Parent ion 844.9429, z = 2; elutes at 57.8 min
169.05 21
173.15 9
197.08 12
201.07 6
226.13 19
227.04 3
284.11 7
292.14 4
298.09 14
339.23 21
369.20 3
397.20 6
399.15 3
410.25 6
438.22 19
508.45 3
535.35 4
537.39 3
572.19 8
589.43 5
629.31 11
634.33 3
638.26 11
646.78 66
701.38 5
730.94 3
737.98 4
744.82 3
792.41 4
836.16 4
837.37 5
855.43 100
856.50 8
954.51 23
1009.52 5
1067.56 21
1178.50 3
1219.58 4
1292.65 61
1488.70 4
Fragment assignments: 284.11 = y2 +EK(+8) | 399.15 = y3 +D | 629.31 = y5 +TE | 855.43 = y7 +PE | 954.51 = y8 +V | 1067.56 = y9 +L | 1292.65 = y11 +PQ | 646.78 = y11 2+ | 1488.70 = y13 +PV | 744.82 = y13 2+ | 201.07 = b2 +SL | 298.09 = b3 +P | 397.20 = b4 +V | 837.37 = y7-H2O | 1178.50 = y10-NH3 | 589.43 = y10-H2O 2+ | 792.41 = y14-H2O 2+ | 173.15 = a2 | 369.20 = a4 | 836.16 = precursor-H2O 2+ | 856.50 = y7 iso1
Candidate peptides: {"SLPVPQLVPETEDEK(+8)": "very high, 99%"}
Modified residues: a heavy SILAC label on K15
Formula: C68[13C]6H121N15[15N]2O27
Monoisotopic mass: 1687.8760 Da
Mass error: -2.8 ppm
Cleavages seen: 9 of 14
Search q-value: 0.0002
Source protein: Cytosolic acyl coenzyme A thioester hydrolase (ACOT7, O00154)

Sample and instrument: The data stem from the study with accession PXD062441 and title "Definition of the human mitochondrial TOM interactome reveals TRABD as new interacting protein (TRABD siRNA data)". Material from Homo sapiens was analysed. Sample conditions: strain: HEK293 Flp-In T-REx; material: whole cell lysate; medium: SILAC DMEM high glucose with 10% dialyzed FBS; time: 72 h after siRNA transfection; silac mix: TRABD siRNA versus non-targeting siRNA. Enzyme: trypsin. Data were collected with HCD fragmentation on Orbitrap Ascend. Fragment m/z values are accurate only to about 0.5.